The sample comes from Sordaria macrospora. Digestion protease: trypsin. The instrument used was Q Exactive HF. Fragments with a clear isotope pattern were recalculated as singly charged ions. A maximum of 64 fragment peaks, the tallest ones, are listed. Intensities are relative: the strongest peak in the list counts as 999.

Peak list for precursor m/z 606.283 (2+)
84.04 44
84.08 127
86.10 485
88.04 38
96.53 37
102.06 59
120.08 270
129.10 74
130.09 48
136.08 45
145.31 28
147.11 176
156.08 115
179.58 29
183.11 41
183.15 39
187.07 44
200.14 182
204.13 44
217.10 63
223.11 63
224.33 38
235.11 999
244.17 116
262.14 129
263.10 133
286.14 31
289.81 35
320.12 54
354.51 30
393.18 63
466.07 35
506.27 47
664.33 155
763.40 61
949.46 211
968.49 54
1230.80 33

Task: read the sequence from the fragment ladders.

The precursor at m/z 606.283 with charge 2+ has a neutral mass of 1210.551 Da.

Starting from water plus a proton (19.018), the y series reads from the C-terminus:
y1 147.11: +128.09 = K
y2 262.14: +115.03 = D
y3 393.18: +131.04 = M
y4 506.27: +113.09 = L/I
y6 664.33: +158.06 = tentatively A + S, or G + T, order unknown
y7 763.40: +99.07 = V
y? 949.46: +186.06 = tentatively W, or A + D, or E + G, order unknown
Subtract the last y ion from the whole peptide (MH+): 262.10 = tentatively D + F, or M + M, order unknown

b ions, from the N-terminus, starting at a proton (1.007):
b2 263.10: +262.09 = tentatively D + F, or M + M, order unknown
b3 320.12: +57.02 = G

From b 320.12, y 763.40 and the neutral mass: 129.05 = E

So far the sequence reads [262.09]GEV[158.06]LMDK, with masses in place of the unread parts. L = Leu or Ile.

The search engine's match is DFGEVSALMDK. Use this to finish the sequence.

262.09: DF, 262.095 by calculation
158.06: SA, 158.069 by calculation
Calculated mass 1210.554 Da; observed 1210.551 Da.

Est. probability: 0.99
Explained peaks: a2 = 235.11, L/I immonium = 86.10, F immonium = 120.08, y9 = 949.46, y1 = 147.11, y6 = 664.33, b2 = 263.10, y2 = 262.14, K-NH3 immonium = 84.08, y1-H2O = 129.10, y3 = 393.18, y7 = 763.40, E immonium = 102.06, b3 = 320.12, y1-NH3 = 130.09, y4 = 506.27, E-H2O immonium = 84.04, int GE = 187.07, a1 = 88.04